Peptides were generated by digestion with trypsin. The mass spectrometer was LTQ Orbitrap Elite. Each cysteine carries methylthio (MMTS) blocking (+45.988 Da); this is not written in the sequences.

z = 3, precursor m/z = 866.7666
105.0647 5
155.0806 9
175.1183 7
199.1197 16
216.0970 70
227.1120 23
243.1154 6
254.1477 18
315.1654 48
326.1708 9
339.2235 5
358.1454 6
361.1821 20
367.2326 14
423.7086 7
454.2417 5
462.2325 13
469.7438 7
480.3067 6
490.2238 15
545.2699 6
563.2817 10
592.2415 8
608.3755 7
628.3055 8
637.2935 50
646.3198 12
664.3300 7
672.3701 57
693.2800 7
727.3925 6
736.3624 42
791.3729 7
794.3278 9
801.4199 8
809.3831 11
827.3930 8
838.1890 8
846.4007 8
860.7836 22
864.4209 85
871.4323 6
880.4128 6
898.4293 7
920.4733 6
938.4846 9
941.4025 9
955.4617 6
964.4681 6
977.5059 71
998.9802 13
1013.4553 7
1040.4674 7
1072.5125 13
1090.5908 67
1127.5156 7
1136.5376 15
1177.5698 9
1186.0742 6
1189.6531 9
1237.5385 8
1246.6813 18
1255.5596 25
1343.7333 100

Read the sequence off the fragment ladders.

Precursor (3+) at m/z 866.7666: neutral mass 2597.278 Da.

y series read C-terminus first; origin at water plus a proton (19.018):
y1 175.1183: +156.1005 = R
y? 361.1821: +186.0638 = tentatively W, or A + D, or E + G, order unknown
y? 490.2238: +129.0417 = E
y? 637.2935: +147.0697 = F
y? 736.3624: +99.0689 = V
y? 864.4209: +128.0585 = Q
y? 977.5059: +113.0850 = L/I
y? 1090.5908: +113.0849 = L/I
y? 1189.6531: +99.0623 = V
y? 1246.6813: +57.0282 = G
y? 1343.7333: +97.0520 = P
MH+ - last y ion: 1254.55 = a stretch that the mass alone does not identify

With a proton (1.007) as the starting point, the b ladder from the N-terminus reads:
b2 216.0970: +215.0897 = tentatively N + T, or Q + S, order unknown
b3 315.1654: +99.0684 = V
b4 462.2325: +147.0671 = F
b5 563.2817: +101.0492 = T
b6 664.3300: +101.0483 = T
b7 827.3930: +163.0630 = Y
b8 898.4293: +71.0363 = A
b9 1013.4553: +115.0260 = D
b11 1255.5596: +242.1043 = tentatively N + Q, order unknown

So far the sequence reads [215.0897]VFTTYAD[242.1043]PGVLLQVFE[186.0638]R, with masses in place of the unread parts. Leu and Ile weigh the same, so both are written L.

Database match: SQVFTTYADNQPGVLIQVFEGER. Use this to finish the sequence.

215.0897 Da is SQ, whose residues add up to 215.091.
242.1043 Da is NQ, whose residues add up to 242.102.
186.0638 Da is GE, whose residues add up to 186.064.
The whole peptide comes to 2597.276 Da, against 2597.278 measured.

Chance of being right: 99%
Labelled peaks: y1 175.12, y3 361.18, y4 490.22, y5 637.29, y6 736.36, y7 864.42, y8 977.51, y9 1090.59, y10 1189.65, y11 1246.68, y12 1343.73, y12++ 672.37, b2 216.10, b3 315.17, b4 462.23, b5 563.28, b6 664.33, b7 827.39, b8 898.43, b9 1013.46, b11 1255.56, y7-H2O 846.40, y7-H2O++ 423.71, y13-H2O++ 727.39, b5-H2O 545.27, b6-H2O 646.32, b7-H2O 809.38, b8-H2O 880.41, b11-H2O 1237.54, internal-PG 155.08, internal-PGV 254.15, internal-PGVL 367.23, internal-PGVLIQ 608.38